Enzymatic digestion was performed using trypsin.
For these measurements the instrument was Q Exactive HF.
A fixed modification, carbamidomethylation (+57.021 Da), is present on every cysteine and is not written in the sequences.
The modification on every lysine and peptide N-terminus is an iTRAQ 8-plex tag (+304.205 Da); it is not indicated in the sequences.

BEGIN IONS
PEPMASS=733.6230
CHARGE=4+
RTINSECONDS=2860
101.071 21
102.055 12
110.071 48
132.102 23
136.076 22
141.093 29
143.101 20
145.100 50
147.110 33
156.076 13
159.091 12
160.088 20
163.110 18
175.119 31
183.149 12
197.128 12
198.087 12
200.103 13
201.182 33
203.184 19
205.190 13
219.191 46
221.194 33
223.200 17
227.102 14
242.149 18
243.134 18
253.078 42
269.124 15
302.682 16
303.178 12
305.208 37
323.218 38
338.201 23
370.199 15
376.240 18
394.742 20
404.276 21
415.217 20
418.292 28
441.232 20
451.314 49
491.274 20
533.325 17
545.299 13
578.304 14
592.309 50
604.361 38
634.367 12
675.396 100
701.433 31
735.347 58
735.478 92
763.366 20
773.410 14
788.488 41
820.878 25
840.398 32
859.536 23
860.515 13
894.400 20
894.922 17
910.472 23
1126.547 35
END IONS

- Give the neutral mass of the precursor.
  2930.463 Da, calculated as (m/z − 1.00728) × 4.

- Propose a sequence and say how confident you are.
  VEAALAQSAFNGDNISEHEVEIQR [very strong]

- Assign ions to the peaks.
  101.07: immonium Q, 102.06: immonium E, 110.07: immonium H, 175.12: y1, 303.18: y2, 404.28: b1, 533.33: b2, 545.30: y4, 604.36: b3, 675.40: b4, 763.37: y13^2+, 773.41: y6, 788.49: b5, 910.47: y7, 1126.55: y9

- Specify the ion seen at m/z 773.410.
  The ion y6 accounts for m/z 773.410: the last 6 residues (EVEIQR), charge 1+.

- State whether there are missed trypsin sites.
  Count: 0.